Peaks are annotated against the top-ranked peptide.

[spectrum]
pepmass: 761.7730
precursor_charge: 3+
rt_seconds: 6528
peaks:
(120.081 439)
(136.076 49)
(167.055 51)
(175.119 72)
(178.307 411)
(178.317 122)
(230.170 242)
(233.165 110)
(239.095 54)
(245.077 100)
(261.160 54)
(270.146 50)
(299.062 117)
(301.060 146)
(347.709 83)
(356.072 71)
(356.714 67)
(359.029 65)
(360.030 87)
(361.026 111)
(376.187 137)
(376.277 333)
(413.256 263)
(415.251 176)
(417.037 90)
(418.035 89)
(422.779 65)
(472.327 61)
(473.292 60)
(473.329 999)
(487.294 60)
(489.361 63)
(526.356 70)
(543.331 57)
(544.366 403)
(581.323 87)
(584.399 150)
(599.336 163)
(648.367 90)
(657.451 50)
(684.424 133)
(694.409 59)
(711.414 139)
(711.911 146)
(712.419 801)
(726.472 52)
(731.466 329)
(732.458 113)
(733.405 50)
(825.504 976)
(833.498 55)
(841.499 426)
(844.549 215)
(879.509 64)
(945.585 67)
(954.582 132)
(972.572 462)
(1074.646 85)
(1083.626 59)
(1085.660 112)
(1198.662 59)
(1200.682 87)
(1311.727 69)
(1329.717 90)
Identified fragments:
m/z 376.277: y1 +K[TMT6plex]
m/z 473.329: y2 +P
m/z 544.366: y3 +A
m/z 657.451: y4 +I
m/z 726.472: y5 +S[Dehydrated]
m/z 841.499: y6 +D
m/z 954.582: y7 +I
m/z 1083.626: y8 +E
m/z 1198.662: y9 +D
m/z 1311.727: y10 +I
m/z 415.251: b2 +[TMT6plex]-NA
m/z 599.336: b4 +PS
m/z 712.419: b5 +I
m/z 825.504: b6 +I
m/z 972.572: b7 +F
m/z 1085.660: b8 +I
m/z 1200.682: b9 +D
m/z 1329.717: b10 +E
m/z 526.356: y3-18
m/z 581.323: b4-18
m/z 694.409: b5-18
m/z 684.424: a5
m/z 233.165: int. IF-28
m/z 245.077: int. DE
m/z 261.160: int. IF
m/z 376.187: int. FID
m/z 120.081: immonium F
m/z 230.170: intact tag
Best match: [TMT6plex]-NAPSIIFIDEIDS[Dehydrated]IAPK[TMT6plex]
Confidence: 0.70
Not ruled out: [TMT6plex]-NAPSIIFIDEID[Dehydrated]SIAPK[TMT6plex] 0.20

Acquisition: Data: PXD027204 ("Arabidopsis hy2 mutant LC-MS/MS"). Material from Arabidopsis thaliana was analysed. Conditions of this sample: strain: Col-4; material: seedlings; genotype: wild type; medium: half-strength Murashige and Skoog, 1% sucrose, agar; fraction: 5. The digestion used trypsin. The spectra come from Orbitrap Fusion Lumos, and fragmentation was by HCD.